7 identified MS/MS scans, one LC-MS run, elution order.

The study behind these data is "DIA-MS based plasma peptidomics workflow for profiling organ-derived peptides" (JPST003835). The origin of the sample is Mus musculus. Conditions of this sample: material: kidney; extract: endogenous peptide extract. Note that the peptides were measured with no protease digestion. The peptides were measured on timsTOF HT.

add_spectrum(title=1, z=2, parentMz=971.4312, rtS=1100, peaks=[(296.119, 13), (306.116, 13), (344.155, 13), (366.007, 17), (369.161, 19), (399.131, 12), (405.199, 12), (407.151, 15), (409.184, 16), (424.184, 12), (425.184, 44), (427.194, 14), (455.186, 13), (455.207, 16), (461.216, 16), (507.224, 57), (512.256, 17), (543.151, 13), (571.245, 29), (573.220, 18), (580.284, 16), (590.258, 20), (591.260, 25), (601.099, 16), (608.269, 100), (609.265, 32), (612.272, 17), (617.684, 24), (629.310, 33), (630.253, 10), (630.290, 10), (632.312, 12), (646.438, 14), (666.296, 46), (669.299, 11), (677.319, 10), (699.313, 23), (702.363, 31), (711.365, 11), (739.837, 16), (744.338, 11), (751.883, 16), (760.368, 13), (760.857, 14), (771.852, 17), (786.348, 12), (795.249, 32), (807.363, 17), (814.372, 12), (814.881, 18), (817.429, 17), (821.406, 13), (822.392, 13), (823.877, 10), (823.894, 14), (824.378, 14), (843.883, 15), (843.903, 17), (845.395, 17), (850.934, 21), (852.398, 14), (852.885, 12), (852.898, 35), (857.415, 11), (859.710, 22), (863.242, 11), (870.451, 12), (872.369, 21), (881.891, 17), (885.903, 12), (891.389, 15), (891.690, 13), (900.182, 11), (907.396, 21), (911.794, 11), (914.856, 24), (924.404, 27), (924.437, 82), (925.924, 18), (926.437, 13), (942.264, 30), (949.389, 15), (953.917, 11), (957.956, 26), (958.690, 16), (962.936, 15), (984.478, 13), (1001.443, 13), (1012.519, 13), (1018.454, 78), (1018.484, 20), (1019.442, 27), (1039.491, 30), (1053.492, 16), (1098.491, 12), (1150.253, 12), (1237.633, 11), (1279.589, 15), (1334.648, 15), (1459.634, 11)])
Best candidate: YSQQTGPQQPQQFQGYG
Probability correct: 90%
Molecular formula: C85H120N24O29 | Error: -9.0 ppm | Cleavages seen: 7 of 16 | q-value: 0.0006 | Neutral mass: 1940.848 Da
Peak identities: {"b5": 608.27, "y8": 924.44, "b9": 1018.45, "b4": 507.22, "int. PQQFQ": 629.31, "y5": 571.25, "y6": 699.31, "y8-NH3": 907.40, "b5-H2O": 590.26, "int. QFQG": 461.22, "p-NH3++": 962.94, "y4-NH3": 407.15, "y3": 296.12, "b9-NH3": 1001.44, "int. SQQ": 344.16, "y4": 424.18, "b10-NH3": 1098.49, "b7-H2O": 744.34}

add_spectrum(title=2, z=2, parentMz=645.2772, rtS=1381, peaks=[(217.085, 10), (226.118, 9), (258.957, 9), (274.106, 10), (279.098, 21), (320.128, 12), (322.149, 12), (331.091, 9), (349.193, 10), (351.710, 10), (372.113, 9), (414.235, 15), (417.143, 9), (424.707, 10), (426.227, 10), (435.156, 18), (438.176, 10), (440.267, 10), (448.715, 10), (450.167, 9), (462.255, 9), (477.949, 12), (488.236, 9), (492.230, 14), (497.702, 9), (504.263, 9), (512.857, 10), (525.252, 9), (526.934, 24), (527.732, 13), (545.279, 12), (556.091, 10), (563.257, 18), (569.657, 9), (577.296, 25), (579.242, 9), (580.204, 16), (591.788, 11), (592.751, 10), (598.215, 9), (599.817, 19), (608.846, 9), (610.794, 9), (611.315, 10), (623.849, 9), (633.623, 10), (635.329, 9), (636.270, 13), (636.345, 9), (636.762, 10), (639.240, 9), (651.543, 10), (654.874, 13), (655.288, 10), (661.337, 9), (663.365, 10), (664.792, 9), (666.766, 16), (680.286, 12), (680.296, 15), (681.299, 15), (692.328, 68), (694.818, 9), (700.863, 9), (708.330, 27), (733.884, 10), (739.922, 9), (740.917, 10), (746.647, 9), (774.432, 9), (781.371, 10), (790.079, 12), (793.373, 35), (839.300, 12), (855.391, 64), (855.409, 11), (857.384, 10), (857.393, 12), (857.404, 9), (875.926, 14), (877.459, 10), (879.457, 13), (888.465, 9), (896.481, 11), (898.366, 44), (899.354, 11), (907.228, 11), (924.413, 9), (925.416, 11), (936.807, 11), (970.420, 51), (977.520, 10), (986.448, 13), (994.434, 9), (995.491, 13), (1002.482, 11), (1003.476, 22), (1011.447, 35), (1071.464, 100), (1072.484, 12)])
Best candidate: SMTDYGKDLME
Probability correct: 99%
Molecular formula: C53H84N12O21S2 | Error: +6.4 ppm | Cleavages seen: 6 of 10 | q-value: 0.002 | Neutral mass: 1288.540 Da
Peak identities: {"y9": 1071.46, "y6": 692.33, "y7": 855.39, "y8": 970.42, "b8": 898.37, "b9": 1011.45, "y2": 279.10, "b4": 435.16, "b5-H2O": 580.20, "int. GKDL": 414.24, "p-H2O++": 636.27, "b3": 320.13, "y10-H2O++": 592.75, "p-NH3++": 636.76, "b4-H2O": 417.14, "b5": 598.22}

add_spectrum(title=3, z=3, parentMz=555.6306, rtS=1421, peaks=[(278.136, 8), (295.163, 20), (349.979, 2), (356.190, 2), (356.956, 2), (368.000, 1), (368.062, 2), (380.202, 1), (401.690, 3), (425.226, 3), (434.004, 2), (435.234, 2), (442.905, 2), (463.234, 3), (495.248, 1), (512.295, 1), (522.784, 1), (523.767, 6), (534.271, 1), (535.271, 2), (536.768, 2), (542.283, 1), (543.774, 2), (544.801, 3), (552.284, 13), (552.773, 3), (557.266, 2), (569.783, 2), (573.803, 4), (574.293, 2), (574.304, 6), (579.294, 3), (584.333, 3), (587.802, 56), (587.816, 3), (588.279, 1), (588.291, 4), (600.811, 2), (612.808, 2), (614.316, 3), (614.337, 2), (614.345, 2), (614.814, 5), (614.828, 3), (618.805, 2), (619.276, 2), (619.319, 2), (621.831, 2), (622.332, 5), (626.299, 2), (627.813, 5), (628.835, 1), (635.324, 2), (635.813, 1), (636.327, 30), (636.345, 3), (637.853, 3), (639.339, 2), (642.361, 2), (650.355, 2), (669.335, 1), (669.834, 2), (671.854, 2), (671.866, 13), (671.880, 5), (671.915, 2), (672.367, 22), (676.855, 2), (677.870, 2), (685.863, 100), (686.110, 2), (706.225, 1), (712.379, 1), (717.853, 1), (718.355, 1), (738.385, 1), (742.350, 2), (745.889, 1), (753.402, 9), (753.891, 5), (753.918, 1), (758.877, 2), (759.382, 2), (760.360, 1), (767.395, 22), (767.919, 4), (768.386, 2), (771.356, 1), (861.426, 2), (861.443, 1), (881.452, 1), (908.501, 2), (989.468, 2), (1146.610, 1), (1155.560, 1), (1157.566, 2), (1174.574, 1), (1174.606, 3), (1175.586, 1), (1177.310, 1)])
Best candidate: KGNYAERVGAGAPVYL
Probability correct: 99%
Molecular formula: C75H117N21O22 | Error: +1.1 ppm | Cleavages seen: 8 of 15 | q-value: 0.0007 | Neutral mass: 1663.870 Da
Peak identities: {"b14++": 685.86, "b12++": 587.80, "b13++": 636.33, "b15++": 767.40, "y2": 295.16, "b11++": 552.28, "b10++": 523.77, "b13-NH3++": 627.81, "b4": 463.23, "b12": 1174.61, "b7-NH3++": 401.69, "b12-NH3++": 579.29, "b12-NH3": 1157.57, "b11-NH3++": 543.77, "b14-H2O++": 676.86, "b15-NH3++ M+1": 759.38, "b15-NH3++": 758.88, "a4": 435.23, "b5": 534.27, "a12": 1146.61}

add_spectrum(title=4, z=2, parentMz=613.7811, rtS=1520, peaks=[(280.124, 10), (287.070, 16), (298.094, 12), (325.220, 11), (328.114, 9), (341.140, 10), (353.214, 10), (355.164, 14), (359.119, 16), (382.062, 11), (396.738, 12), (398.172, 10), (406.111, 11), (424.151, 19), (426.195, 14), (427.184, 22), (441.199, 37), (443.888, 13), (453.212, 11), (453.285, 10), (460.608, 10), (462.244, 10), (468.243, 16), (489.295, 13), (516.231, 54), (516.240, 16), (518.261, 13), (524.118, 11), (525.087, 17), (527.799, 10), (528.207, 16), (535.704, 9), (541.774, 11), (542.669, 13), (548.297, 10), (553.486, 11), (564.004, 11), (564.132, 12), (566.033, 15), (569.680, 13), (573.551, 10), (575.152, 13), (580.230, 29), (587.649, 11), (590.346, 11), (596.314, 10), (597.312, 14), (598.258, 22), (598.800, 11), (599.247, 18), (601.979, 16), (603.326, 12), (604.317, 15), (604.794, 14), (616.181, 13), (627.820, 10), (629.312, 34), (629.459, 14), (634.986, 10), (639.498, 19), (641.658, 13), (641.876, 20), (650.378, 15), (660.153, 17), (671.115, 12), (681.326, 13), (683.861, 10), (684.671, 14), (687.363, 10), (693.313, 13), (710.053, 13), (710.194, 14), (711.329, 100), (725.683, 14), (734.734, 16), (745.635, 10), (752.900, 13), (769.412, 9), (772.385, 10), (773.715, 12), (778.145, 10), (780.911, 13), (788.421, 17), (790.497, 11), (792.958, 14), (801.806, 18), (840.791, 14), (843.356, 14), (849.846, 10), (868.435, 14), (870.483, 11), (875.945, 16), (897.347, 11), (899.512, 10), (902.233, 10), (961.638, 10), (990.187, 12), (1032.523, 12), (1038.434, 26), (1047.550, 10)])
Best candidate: GDADPAALPDDVA
Probability correct: 90%
Molecular formula: C51H79N13O22 | Error: +1.1 ppm | Cleavages seen: 4 of 12 | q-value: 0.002 | Neutral mass: 1225.548 Da
Peak identities: {"b8": 711.33, "y5": 516.23, "int. LPDD": 441.20, "y6": 629.31, "b7-H2O": 580.23, "b11": 1038.43, "int. PDDV": 427.18, "b4": 359.12, "y9": 868.44, "b8-H2O": 693.31, "int. PAAL": 353.21, "int. PDD": 328.11}

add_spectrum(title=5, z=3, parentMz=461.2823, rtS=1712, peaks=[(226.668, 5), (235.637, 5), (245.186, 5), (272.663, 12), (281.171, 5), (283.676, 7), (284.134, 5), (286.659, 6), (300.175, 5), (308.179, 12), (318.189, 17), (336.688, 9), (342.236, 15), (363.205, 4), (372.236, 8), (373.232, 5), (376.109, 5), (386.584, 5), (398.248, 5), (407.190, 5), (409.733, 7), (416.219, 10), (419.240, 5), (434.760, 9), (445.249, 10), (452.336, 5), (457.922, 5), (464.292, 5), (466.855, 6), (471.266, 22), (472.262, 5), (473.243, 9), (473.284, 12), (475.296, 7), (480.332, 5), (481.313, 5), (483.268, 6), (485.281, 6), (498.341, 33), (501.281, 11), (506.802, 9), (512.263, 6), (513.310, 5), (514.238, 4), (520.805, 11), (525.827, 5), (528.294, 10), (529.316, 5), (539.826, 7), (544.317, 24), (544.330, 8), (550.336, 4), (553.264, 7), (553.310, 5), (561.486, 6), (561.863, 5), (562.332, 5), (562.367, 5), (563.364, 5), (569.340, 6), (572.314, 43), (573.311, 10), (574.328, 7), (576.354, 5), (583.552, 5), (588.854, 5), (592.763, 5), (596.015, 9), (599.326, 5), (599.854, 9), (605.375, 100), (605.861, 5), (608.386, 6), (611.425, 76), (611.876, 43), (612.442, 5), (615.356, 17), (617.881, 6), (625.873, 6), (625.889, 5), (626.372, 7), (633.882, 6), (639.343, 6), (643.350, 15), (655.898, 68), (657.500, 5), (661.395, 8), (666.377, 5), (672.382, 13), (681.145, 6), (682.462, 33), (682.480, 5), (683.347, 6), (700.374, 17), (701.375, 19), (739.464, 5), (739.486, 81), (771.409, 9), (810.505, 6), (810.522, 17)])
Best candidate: ATSRGVAGALRPLL
Probability correct: 99%
Molecular formula: C60H108N20O17 | Error: +3.6 ppm | Cleavages seen: 13 of 13 | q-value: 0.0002 | Neutral mass: 1380.825 Da
Peak identities: {"y12++": 605.38, "y7": 739.49, "y5": 611.43, "y13++": 655.90, "b6": 572.31, "y6": 682.46, "y4": 498.34, "a6": 544.32, "y8": 810.52, "a7": 615.36, "b8": 700.37, "b7": 643.35, "y3": 342.24, "a8": 672.38, "b11++": 520.81, "a5": 445.25, "b4": 416.22, "b5": 473.24, "b9": 771.41, "y10-NH3++": 475.30, "b13++ M+1": 626.37, "b13++": 625.87, "b6++": 286.66, "b8-NH3": 683.35, "y2": 245.19, "int. GALR": 398.25, "y11++ M+1": 562.37, "y4-H2O": 480.33, "y4-NH3": 481.31, "y11++": 561.86}

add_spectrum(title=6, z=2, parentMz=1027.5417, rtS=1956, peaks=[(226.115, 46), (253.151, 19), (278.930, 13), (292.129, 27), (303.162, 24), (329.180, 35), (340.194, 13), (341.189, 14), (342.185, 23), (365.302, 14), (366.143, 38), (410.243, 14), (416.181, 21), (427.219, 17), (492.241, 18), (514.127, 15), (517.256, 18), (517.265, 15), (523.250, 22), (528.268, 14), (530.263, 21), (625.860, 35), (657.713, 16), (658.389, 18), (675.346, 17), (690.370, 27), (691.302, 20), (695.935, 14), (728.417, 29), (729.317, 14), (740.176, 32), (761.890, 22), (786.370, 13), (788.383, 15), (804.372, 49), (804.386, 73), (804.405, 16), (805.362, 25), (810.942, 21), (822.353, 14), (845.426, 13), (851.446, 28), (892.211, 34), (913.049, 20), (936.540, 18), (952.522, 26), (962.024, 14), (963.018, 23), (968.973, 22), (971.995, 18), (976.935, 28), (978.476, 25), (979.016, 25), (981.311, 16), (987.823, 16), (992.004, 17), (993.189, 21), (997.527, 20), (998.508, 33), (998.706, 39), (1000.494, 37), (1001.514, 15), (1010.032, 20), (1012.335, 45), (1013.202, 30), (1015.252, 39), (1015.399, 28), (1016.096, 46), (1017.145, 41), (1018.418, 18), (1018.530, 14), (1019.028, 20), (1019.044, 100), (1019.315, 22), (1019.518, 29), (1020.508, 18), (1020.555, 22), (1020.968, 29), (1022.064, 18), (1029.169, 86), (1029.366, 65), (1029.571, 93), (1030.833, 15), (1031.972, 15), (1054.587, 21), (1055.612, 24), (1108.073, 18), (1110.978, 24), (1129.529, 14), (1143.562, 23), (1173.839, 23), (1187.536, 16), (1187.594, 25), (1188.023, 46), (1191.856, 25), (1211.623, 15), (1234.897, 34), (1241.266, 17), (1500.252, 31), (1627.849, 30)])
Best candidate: LPESTFEPVPIQAKTSPVN
Probability correct: 90%
Molecular formula: C93H148N22O30 | Error: -2.1 ppm | Cleavages seen: 7 of 18 | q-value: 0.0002 | Neutral mass: 2053.069 Da
Peak identities: {"b7": 804.37, "b9": 1000.49, "y12++": 625.86, "y3": 329.18, "y15": 1627.85, "y13++": 690.37, "b18-H2O++": 952.52, "b15-H2O++": 810.94, "y10": 1054.59, "p-NH3++": 1019.03, "b4": 427.22, "b6": 675.35, "y5": 517.27, "p-H2O++": 1018.53, "b5": 528.27, "b7-H2O": 786.37}

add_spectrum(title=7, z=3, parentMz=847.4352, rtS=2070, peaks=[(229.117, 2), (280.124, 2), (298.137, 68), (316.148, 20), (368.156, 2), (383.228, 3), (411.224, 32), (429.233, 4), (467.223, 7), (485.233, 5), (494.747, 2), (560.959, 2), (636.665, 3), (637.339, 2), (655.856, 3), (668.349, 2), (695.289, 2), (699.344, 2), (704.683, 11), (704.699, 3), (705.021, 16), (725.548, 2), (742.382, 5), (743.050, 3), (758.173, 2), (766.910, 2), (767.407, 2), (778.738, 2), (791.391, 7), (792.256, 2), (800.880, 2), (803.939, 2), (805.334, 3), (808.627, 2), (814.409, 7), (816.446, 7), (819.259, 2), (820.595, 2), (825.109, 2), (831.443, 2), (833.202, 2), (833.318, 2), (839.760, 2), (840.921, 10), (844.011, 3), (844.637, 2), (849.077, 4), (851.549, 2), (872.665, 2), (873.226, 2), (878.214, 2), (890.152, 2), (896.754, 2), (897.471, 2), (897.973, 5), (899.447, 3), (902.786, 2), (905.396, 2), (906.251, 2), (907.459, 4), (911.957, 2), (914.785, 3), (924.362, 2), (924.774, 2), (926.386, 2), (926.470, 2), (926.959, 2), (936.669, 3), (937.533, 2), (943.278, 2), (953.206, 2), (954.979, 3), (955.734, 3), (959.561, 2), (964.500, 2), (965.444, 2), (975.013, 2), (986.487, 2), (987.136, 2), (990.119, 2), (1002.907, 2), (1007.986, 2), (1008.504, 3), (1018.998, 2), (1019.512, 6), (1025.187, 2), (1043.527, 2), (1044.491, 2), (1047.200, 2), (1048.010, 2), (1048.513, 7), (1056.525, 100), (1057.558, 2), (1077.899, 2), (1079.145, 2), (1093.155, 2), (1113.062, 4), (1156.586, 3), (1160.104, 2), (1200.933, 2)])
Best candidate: [+42.0106]-SVSIPSNSVPSSASRFQVHVINEG
Probability correct: 90%
Molecular formula: C109H174N32O38 | Error: +6.7 ppm | Cleavages seen: 9 of 23 | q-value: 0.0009 | Neutral mass: 2539.284 Da
Peak identities: {"y20++": 1056.53, "b3-H2O": 298.14, "b4-H2O": 411.22, "b3": 316.15, "b8": 814.41, "int. PSNSV": 485.23, "y21+++": 742.38, "y17++": 907.46, "y21++": 1113.06, "b4": 429.23, "y22++": 1156.59, "b22-NH3++": 1160.10, "y6": 668.35, "y7": 767.41, "y20-NH3++": 1048.01, "y19++": 1007.99, "b2": 229.12, "y18++": 964.50}